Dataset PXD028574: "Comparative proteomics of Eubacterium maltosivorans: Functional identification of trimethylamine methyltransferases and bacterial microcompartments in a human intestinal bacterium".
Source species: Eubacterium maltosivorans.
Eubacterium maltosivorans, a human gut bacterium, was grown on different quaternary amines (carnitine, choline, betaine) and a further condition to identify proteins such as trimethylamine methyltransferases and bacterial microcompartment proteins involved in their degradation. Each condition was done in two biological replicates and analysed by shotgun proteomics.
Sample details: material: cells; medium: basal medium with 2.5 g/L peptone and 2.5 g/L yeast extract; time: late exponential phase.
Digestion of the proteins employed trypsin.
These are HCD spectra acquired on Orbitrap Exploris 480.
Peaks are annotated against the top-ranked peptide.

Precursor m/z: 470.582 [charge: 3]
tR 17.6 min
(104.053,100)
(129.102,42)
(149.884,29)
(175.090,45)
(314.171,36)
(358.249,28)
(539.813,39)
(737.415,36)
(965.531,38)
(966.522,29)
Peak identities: 104.053 is imm(M), 129.102 is y1-H2O+, 175.090 is a2+, 314.171 is int. AEI, 539.813 is y9++, 737.415 is y6+, 965.531 is y8+
Sequences that fit:
1. MAEIVEKEGYLK (0.90)
Modified residues: none
Monoisotopic mass: 1408.7272 Da
Matched intensity: 80%
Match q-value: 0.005
From protein: Glutathione biosynthesis bifunctional protein GshAB (gshAB, A0A4P9CAV5)
Location: 413-424
Organism: Eubacterium maltosivorans
Neutral mass: 1408.724 Da
Order not fixed by the main ion series: M1-E3, V5-E6, K7-K12